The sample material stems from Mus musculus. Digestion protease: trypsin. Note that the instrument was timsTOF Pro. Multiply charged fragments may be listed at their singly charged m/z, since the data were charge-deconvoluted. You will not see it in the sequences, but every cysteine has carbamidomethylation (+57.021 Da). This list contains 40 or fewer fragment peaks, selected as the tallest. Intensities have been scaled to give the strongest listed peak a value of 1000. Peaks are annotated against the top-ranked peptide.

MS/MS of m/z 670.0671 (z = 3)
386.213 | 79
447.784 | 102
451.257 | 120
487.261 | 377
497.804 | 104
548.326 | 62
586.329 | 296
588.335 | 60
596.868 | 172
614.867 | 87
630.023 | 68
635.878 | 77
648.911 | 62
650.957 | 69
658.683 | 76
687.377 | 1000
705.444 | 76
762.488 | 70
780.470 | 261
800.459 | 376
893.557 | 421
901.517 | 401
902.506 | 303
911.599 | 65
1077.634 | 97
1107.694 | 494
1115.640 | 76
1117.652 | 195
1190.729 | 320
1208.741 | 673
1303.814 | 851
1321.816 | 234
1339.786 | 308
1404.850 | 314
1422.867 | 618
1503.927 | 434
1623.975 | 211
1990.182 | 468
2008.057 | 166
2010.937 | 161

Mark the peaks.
{"y3": 386.213, "y4": 487.261, "y5": 586.329, "y6": 687.377, "y7": 800.459, "y8": 901.517, "y8(2+)": 451.257, "y9": 1115.640, "y10(2+)": 614.867, "b7": 780.470, "b8": 893.557, "b9": 1107.694, "b10": 1208.741, "b11": 1321.816, "b12": 1422.867, "b10-H2O": 1190.729, "b11-H2O": 1303.814, "b12-H2O": 1404.850, "b13-H2O": 1503.927}

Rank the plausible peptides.
SRPVINILK[hydroxyisobutyryl]TITVTPNR - 0.90